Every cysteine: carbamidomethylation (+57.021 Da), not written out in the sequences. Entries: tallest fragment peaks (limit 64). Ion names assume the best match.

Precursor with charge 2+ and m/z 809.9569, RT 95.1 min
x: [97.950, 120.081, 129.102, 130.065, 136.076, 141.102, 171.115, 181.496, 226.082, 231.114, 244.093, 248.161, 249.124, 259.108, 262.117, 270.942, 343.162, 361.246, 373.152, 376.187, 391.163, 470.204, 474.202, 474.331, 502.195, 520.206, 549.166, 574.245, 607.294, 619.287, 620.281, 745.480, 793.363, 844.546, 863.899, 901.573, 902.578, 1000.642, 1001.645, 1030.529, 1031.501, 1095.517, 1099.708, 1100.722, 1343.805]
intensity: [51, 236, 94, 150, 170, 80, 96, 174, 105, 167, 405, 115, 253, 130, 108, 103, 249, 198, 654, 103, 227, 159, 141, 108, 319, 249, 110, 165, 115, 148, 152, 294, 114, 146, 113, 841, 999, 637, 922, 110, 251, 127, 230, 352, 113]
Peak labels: [(248.161, "y2"), (361.246, "y3"), (474.331, "y4"), (745.480, "y7"), (844.546, "y8"), (901.573, "y9"), (1000.642, "y10"), (1099.708, "y11"), (391.163, "b3"), (520.206, "b4"), (129.102, "y1-H2O"), (259.108, "b2-H2O"), (373.152, "b3-H2O"), (502.195, "b4-H2O"), (249.124, "a2"), (171.115, "int. GL"), (226.082, "int. NE-H2O"), (244.093, "int. NE"), (262.117, "int. FN"), (343.162, "int. NEV"), (120.081, "immonium F")]
Best hit: EFNEVVGVTGLILTK
Match confidence: 0.99
PTMs: none
Chemical formula: C74H123N17O23
Calculated monoisotopic mass: 1617.8978 Da
Intensity explained: 53%
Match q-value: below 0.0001

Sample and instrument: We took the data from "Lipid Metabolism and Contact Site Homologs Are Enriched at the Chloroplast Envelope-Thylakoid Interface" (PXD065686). Origin (species): Lathyrus oleraceus. Recorded for this sample: material: chloroplast membrane fraction; extract: sucrose gradient membrane fraction, in-gel tryptic digest. The peptides result from digestion with trypsin. Data were collected on Orbitrap Eclipse.